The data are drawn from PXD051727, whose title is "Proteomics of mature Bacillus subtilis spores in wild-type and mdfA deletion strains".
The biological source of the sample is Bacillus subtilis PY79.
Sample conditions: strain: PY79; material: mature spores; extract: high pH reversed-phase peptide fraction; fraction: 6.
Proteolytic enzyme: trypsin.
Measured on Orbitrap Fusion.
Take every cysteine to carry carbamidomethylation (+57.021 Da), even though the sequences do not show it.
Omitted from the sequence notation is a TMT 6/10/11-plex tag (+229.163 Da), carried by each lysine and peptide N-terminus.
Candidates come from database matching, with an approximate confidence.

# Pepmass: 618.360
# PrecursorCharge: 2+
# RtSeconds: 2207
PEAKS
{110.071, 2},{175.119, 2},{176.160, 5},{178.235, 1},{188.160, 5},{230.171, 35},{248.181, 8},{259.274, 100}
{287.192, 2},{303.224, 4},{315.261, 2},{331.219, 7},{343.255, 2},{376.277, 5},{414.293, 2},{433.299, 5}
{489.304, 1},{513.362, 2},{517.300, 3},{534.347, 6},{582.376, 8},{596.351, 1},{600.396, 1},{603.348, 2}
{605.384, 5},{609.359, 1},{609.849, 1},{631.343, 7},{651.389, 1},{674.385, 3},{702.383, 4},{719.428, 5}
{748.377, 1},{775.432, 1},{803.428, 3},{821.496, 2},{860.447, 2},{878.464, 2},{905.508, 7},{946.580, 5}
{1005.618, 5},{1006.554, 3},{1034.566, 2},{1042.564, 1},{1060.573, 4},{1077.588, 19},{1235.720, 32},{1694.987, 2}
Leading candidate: TWNATGK
Confidence: 99%
Other contenders: none close
Mods: only the fixed ones
Calculated mass: 1234.7076 Da
Matched intensity: 42%
Backbone bonds with an ion: 6 of 6
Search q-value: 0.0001
Protein: Polyketide synthase PksJ (pksJ, P40806)
Residues: 1143-1149
Taxon: Bacillus subtilis
Neutral mass: 1234.705 Da
Annotation:
376.277	y1
433.299	y2
534.347	y3
605.384	y4
719.428	y5
905.508	y6
331.219	b1
517.300	b2
631.343	b3
702.383	b4
803.428	b5
860.447	b6
303.224	a1
489.304	a2
603.348	a3
674.385	a4
775.432	a5
609.359	precursor-H2O++
609.849	precursor-NH3++
1235.720	precursor
230.171	tag ion